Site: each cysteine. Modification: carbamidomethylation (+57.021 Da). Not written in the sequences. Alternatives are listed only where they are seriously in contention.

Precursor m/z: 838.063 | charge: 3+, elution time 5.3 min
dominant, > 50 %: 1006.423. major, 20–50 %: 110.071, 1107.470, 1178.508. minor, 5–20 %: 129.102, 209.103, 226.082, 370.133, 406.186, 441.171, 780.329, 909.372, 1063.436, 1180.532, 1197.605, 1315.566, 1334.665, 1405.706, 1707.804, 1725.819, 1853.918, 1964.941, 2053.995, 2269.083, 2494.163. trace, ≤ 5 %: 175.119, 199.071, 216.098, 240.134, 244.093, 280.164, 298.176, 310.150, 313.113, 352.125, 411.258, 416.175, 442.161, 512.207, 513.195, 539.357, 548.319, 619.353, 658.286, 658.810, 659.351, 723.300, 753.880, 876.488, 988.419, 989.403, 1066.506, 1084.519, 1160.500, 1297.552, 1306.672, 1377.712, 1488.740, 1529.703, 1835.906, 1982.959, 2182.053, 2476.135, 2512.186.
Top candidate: ENSGAAEKPVTIHATPEGTSEACR
Chance of being right: 99%
Modifications: only the fixed ones | Molecular formula: C102H166N32O40S | Calculated monoisotopic mass: 2511.1660 Da | Explained intensity: 87% | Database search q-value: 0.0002 | Measured neutral mass: 2511.167 Da | Order not shown by the fragments: E1-N2, G4-A5, P9-V10, G18-E21, A22-C23
Interpreted peaks: 175.119 is y1; 406.186 is y3; 780.329 is y7; 909.372 is y8; 1006.423 is y9; 1107.470 is y10; 1178.508 is y11; 1315.566 is y12; 658.286 is y12^2+; 1529.703 is y14; 1725.819 is y16; 1853.918 is y17; 1982.959 is y18; 2053.995 is y19; 2182.053 is y21; 2269.083 is y22; 244.093 is b2; 1084.519 is b11; 1197.605 is b12; 1334.665 is b13; 1405.706 is b14; 753.880 is b15^2+; 988.419 is y9-H2O; 989.403 is y9-NH3; 1160.500 is y11-H2O; 1297.552 is y12-H2O; 1707.804 is y16-H2O; 1835.906 is y17-H2O; 1964.941 is y18-H2O; 226.082 is b2-H2O; 313.113 is b3-H2O; 370.133 is b4-H2O; 441.171 is b5-H2O; 442.161 is b5-NH3; 512.207 is b6-H2O; 513.195 is b6-NH3; 1066.506 is b11-H2O; 1488.740 is b15-H2O; 216.098 is a2; 1306.672 is a13; 1377.712 is a14; 209.103 is int. HA; 280.164 is int. PVT-H2O; 298.176 is int. PVT; 310.150 is int. HAT; 411.258 is int. PVTI; 548.319 is int. PVTIH; 619.353 is int. PVTIHA; 110.071 is H immonium

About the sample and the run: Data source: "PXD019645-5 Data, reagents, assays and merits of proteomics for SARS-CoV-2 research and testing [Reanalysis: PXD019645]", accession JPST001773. Cleavage enzyme: trypsin. Spectra were acquired on Orbitrap Fusion Lumos.